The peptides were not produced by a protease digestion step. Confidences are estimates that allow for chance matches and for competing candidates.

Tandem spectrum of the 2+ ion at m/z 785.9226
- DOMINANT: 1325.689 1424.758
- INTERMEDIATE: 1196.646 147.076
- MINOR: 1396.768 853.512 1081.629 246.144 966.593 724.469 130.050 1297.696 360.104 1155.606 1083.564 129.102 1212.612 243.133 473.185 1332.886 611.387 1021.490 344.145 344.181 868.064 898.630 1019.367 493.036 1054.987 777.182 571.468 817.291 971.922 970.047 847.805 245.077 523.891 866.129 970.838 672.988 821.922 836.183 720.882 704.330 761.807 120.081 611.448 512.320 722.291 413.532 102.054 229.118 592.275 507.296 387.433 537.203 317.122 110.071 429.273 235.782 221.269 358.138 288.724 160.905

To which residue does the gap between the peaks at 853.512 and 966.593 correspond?
Taking the difference yields 113.081, in agreement with leucine or isoleucine (L/I), residue mass 113.084.

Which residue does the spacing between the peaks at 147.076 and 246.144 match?
Spacing 99.068 -> valine (V), residue mass 99.068.

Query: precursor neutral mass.
Applying (m/z − 1.00728) × 2 yields 1569.831 Da.

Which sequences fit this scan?
IELRVLELDDEVQ
Conf.: 99%

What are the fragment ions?
mz,ion
102.054,imm E
130.050,y1-NH3
147.076,y1
229.118,y2-NH3
243.133,b2
245.077,int DE
246.144,y2
344.145,int LDD
360.104,int DDE
473.185,y4-NH3
512.320,b4
611.387,b5
724.469,b6
853.512,b7
966.593,b8
1081.629,b9
1196.646,b10
1297.696,a11
1325.689,b11
1396.768,a12
1424.758,b12

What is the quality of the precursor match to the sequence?
The calculated m/z equals 785.9198; accordingly, the error equals +3.6 ppm.

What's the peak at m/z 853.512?
The ion at m/z 853.512 is b7, corresponding to the first 7 residues (IELRVLE), charge 1+.

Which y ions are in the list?
y1 and y2.

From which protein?
Apolipoprotein B (APOB, E1BNR0), residues 4034 to 4046.